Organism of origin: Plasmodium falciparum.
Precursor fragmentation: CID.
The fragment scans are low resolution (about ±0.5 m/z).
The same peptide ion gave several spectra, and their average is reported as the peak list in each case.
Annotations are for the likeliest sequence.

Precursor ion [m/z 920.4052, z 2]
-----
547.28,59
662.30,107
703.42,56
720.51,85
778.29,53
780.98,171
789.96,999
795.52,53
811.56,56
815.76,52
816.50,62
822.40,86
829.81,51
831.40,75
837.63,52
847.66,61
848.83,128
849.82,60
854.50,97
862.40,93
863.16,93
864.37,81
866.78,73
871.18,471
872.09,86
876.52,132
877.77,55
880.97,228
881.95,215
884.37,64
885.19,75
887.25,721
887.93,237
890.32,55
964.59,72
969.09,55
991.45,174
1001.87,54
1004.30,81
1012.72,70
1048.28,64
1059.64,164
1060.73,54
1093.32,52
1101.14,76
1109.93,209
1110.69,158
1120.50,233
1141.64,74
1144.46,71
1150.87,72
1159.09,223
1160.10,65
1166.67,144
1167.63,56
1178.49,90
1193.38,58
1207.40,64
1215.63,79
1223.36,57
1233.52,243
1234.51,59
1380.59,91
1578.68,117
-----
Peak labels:
* 547.28 = y4
* 662.30 = y5
* 703.42 = b6-NH3
* 720.51 = b6
* 780.98 = y13-H2O²⁺
* 789.96 = y13²⁺
* 831.40 = b7-H2O
* 876.52 = y7
* 964.59 = b8
* 991.45 = y8
* 1120.50 = y9
* 1178.49 = b10
* 1215.63 = y10-H2O
* 1233.52 = y10
* 1234.51 = y10 13C
* 1380.59 = y11
* 1578.68 = y13
Assignment: FNPTFLEDDVDENER
Match confidence: confident, 99%
PTMs: none
Explained intensity: 35%
Backbone bonds with an ion: 8 of 14
Stretches of unproven order: F1-N2, P3-T4, D9-V10, E12-R15